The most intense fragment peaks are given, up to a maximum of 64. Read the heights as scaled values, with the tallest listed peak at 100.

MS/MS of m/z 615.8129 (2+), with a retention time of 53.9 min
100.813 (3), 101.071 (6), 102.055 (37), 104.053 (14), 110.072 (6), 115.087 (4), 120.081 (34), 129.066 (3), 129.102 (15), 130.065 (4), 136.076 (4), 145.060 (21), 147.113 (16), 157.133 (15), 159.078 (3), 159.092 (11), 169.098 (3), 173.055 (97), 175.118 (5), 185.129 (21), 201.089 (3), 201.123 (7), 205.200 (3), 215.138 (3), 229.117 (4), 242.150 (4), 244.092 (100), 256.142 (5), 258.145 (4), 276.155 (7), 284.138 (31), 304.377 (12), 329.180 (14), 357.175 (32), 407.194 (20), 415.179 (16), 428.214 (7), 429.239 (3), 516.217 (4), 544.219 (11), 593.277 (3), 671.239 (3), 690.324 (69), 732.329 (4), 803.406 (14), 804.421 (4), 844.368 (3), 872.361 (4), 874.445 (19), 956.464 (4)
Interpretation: [+43.0058]-EALALPWMEK
Conf.: 0.90
Modified residues: carbamylation on the N-terminus; Elemental formula: C56H87N13O16S; Calculated mass: 1229.6114 Da; Share of listed intensity explained: 81%; Bonds covered: 9 of 9; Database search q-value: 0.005; Residues whose order the peaks leave open: none
Annotated peaks:
ion	m/z
y(1)	147.113
y(2)	276.155
y(3)	407.194
y(4)	593.277
y(5)	690.324
y(6)	803.406
y(7)	874.445
b(1)	173.055
b(2)	244.092
b(3)	357.175
b(4)	428.214
y(1)-H2O	129.102
y(2)-H2O	258.145
a(1)	145.060
a(3)	329.180
internal-AL-CO	157.133
internal-AL	185.129
internal-PW-CO	256.142
internal-PW	284.138
internal-PWM	415.179
internal-PWME	544.219
imm E	102.055
imm M	104.053
imm W	159.092

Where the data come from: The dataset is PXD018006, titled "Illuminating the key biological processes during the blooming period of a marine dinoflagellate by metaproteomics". The sample was obtained from Prorocentrum donghaiense. Experimental condition: material: cells (field phytoplankton); setting: coastal sea, dinoflagellate bloom area; extract: tryptic peptides, high-pH reversed-phase fraction. For digestion, trypsin was used. Instrument and fragmentation method: Q Exactive HF, HCD.